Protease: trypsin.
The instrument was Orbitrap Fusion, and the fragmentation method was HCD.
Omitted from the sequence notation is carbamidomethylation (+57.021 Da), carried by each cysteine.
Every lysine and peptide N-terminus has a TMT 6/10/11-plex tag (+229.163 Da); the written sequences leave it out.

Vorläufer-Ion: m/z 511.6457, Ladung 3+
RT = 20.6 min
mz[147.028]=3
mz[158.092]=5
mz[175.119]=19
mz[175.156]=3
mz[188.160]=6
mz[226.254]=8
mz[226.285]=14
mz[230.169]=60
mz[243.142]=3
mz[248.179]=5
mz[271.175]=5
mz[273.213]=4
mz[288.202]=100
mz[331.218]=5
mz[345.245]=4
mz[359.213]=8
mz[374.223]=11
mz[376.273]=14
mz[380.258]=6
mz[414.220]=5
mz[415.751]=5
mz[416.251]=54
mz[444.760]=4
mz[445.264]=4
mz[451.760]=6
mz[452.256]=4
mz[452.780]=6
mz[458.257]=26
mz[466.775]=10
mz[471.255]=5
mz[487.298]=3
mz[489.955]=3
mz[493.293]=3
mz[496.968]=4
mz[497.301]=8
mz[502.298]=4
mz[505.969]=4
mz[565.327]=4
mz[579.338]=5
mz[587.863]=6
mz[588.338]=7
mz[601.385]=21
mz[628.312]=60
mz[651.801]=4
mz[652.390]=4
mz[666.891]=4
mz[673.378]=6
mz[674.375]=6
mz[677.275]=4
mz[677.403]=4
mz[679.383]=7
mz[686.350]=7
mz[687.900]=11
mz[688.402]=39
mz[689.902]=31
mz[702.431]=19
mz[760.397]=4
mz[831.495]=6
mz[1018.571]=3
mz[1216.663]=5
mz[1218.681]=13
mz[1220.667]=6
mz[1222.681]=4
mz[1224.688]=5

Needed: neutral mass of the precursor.
1531.915 Da = 3 × (m/z − 1.00728).

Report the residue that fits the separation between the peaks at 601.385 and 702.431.
The distance between the peaks is 101.046, which fits the residue mass of threonine (T), 101.048.

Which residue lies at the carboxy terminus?
Lysine (K)

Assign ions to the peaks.
376.273 y1, 601.385 y3, 702.431 y4, 587.863 y6++, 359.213 b1, 831.495 b3, 416.251 b3++, 466.775 b4++, 458.257 b4-NH3++, 331.218 a1, 505.969 prec-NH3+++, 230.169 whole tag

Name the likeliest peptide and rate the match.
* EKDTPQK (prob. 85%)

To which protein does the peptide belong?
Tripartite motif-containing protein 59 (TRIM59, Q8IWR1), residues 141 to 147 (other genes whose proteins hold it: 1).

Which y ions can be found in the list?
y1, y3, y4 and y6.